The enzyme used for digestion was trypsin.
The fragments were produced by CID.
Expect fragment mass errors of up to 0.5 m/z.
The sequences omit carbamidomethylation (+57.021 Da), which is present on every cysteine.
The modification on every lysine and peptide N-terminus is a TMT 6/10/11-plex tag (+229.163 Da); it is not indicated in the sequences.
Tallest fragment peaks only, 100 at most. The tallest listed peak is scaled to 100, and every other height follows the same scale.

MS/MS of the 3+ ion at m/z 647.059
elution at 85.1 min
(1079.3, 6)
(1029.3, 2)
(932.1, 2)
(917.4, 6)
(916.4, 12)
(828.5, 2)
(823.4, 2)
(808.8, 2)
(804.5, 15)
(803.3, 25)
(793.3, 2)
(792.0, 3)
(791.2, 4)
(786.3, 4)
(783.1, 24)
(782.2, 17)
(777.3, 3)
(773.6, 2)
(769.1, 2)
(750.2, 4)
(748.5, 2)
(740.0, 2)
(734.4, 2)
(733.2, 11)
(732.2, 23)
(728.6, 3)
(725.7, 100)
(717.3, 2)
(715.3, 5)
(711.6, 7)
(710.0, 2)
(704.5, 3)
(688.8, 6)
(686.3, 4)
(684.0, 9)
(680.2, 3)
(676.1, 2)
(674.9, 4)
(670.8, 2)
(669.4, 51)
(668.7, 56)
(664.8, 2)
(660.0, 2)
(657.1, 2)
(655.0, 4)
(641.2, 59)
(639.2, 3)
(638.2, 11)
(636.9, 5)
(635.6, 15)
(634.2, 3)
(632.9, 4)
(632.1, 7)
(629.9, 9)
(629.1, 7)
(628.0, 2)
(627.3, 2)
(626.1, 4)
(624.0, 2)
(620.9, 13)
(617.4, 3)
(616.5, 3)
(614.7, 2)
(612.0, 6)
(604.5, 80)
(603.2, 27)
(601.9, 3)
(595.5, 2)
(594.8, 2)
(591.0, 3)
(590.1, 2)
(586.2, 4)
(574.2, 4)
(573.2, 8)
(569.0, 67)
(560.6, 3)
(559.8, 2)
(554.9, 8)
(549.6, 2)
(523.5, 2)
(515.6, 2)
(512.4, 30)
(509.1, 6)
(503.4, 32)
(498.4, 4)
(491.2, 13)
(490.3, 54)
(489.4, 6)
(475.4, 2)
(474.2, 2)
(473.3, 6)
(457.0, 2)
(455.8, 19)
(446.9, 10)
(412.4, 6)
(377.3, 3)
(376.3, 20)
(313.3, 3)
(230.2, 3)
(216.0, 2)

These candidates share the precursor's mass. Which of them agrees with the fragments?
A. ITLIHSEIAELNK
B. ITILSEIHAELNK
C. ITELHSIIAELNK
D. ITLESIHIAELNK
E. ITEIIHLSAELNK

Choice C (ITELHSIIAELNK). b and y ions matched: 16 for A, 13 for B, 22 for C, 16 for D and 15 for E.

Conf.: secure
Annotated peaks: [(725.7, "b11^2+"), (604.5, "b9^2+"), (569.0, "b8^2+"), (641.2, "prec-H2O^3+"), (668.7, "b10^2+"), (490.3, "y2"), (503.4, "b7-H2O^2+"), (512.4, "b7^2+"), (603.2, "y3"), (803.3, "y5"), (732.2, "y4"), (376.3, "y1"), (455.8, "b6^2+"), (782.2, "b12^2+"), (804.5, "y5 isotope"), (491.2, "y2 isotope"), (916.4, "y6"), (733.2, "y4 isotope"), (446.9, "b6-H2O^2+"), (684.0, "y10^2+"), (573.2, "b3"), (917.4, "y6 isotope"), (686.3, "b4"), (574.2, "b3 isotope"), (377.3, "y1 isotope")]